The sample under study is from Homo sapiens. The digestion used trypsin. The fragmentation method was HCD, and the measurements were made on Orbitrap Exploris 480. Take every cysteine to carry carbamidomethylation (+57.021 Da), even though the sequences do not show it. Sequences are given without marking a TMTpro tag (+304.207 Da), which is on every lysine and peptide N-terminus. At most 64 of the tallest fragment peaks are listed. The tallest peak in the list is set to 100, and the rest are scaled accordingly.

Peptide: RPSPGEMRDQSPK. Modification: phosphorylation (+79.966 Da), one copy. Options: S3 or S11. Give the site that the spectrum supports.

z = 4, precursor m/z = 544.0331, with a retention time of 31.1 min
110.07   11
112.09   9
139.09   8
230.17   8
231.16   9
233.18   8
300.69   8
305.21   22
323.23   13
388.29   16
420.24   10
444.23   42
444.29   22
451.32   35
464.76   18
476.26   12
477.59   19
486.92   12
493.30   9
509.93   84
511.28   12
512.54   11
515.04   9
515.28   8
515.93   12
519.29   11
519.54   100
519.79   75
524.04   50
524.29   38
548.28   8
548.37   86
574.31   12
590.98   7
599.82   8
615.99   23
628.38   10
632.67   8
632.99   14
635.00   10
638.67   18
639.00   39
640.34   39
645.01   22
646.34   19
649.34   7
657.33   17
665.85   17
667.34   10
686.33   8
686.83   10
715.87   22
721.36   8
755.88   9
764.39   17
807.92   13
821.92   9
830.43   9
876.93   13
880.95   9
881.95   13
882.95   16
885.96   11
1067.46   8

The location is S11: RPSPGEMRDQS[Phospho]PK. A modification at S11 accounts for b9+++ at 444.23, b6++ at 464.76 and b9++ at 665.85, whereas one at S3 does not.

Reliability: 0.99
Identified fragments: parent-H3PO4++++ 519.54, y2 548.37, parent-H3PO4++++ isotope 519.79, b9+++ 444.23, y1 451.32, y10-H3PO4++ 715.87, intact tag 305.21, b6++ 464.76, b9-NH3++ 657.33, b11-H3PO4++ 764.39, b9++ 665.85, y12-H3PO4++ 807.92, y7-H3PO4++ 574.31, b10+++ 486.92, b3-NH3 628.38, y9-H3PO4++ 667.34, immonium R-NH3 112.09, b1++ 231.16, b10-NH3++ 721.36, b8-NH3++ 599.82